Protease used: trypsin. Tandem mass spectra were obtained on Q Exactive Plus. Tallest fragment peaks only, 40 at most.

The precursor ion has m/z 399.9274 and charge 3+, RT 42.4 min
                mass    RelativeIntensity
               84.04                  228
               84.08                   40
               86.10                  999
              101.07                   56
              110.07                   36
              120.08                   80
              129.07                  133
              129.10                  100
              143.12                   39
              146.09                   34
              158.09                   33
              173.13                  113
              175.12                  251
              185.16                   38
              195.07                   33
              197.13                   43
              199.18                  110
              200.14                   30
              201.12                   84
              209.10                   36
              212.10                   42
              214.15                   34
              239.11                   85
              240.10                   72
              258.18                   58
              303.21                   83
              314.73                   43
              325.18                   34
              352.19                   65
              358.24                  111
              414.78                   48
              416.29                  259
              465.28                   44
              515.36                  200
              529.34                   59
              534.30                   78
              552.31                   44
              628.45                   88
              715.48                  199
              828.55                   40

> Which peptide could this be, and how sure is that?
QQIISLVLKR
Estimated probability: 99%

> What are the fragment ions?
- 84.04: imm(Q-NH3)
- 84.08: imm(K-NH3)
- 86.10: imm(L/I)
- 101.07: a1+
- 158.09: y1-NH3+
- 173.13: internal IS-CO
- 175.12: y1+
- 200.14: y3-NH3++
- 201.12: internal IS
- 239.11: b2-H2O+
- 240.10: b2-NH3+
- 258.18: y4++
- 303.21: y2+
- 314.73: y5++
- 352.19: b3-H2O+
- 358.24: y6++
- 414.78: y7++
- 416.29: y3+
- 465.28: b4-H2O+
- 515.36: y4+
- 552.31: b5-H2O+
- 628.45: y5+
- 715.48: y6+
- 828.55: y7+

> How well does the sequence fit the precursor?
That is an error of -0.1 ppm, since the calculated m/z is 399.9274.

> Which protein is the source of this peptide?
ATP synthase subunit b, chloroplastic (atpF, A0T0E9), residues 139 to 148.